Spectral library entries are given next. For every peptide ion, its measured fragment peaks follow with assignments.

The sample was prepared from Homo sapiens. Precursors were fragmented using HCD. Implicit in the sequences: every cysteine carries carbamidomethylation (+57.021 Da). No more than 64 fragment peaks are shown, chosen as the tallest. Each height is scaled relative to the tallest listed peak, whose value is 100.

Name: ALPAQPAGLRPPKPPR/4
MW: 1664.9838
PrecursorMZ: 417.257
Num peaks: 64
101.072 19 imm Q
102.056 8
110.072 12
120.082 42
129.067 9
129.103 58
130.051 19
130.066 7
130.088 11
132.082 7
136.077 13
141.103 25
147.114 18
148.061 26
157.110 5 y1-H2O
157.135 62 a2
159.093 20
169.099 21
170.061 11
171.077 13
175.073 7
175.120 17 y1
185.117 7 y3^2
185.131 13 b2
186.126 6
189.089 7
204.136 9
217.083 7
230.153 6
233.167 25
246.183 9
272.175 10 y2
285.012 10
294.150 8
297.158 38 internal PAQ
301.155 6
319.164 23
323.210 7 internal PPK
327.217 5 internal GLR
355.073 25
369.228 23 y3
394.211 9 internal PAQP
395.915 7 y11^3
396.242 6
409.696 5
432.248 10
432.598 14
432.931 24
508.241 6
509.323 45 y9^2
544.843 19 y10^2
572.290 8
584.861 13 y11-NH3^2
593.369 100 y11^2
618.327 21
648.893 14
649.322 5
649.428 11
657.397 11 y12^2
691.431 18 y6
692.918 19 y13^2
719.313 5
747.413 10
817.508 8
Confidence: 0.99

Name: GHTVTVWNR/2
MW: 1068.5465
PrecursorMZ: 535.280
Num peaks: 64
110.072 18 imm H
122.071 18
134.071 3
150.066 12
158.092 3 y1-NH3
159.091 6 imm W
166.061 2
167.093 26 a2
173.128 3 internal TV-CO
175.119 15 y1
178.061 31
195.088 100 b2
201.123 2 internal TV
234.098 37
239.114 4 internal HT
252.109 3
255.109 3
260.114 7
272.135 7 y2-NH3
278.125 19 b3-H2O
284.103 2
284.161 2
286.151 8
289.162 4 y2
296.135 16 b3
299.061 2
333.167 3
349.199 4
377.195 3 b4-H2O
383.228 3
424.158 2
441.188 6
445.252 2
458.215 9 y3-NH3
460.227 2
475.242 8 y3
478.241 2 b5-H2O
497.765 4 y8-H2O^2
498.264 7
508.234 2
508.756 3
509.258 10
517.763 5
518.264 14
526.270 2 p-H2O^2
526.777 9
574.309 7 y4
658.339 2
675.357 27 y5
731.406 2
757.404 3 y6-NH3
774.425 37 y6
775.428 40
831.441 3
832.449 4
840.447 2
841.436 2
857.462 11 y7-H2O
858.464 17
859.455 3
875.473 32 y7
876.476 45
885.460 2
886.466 3
Confidence: 0.99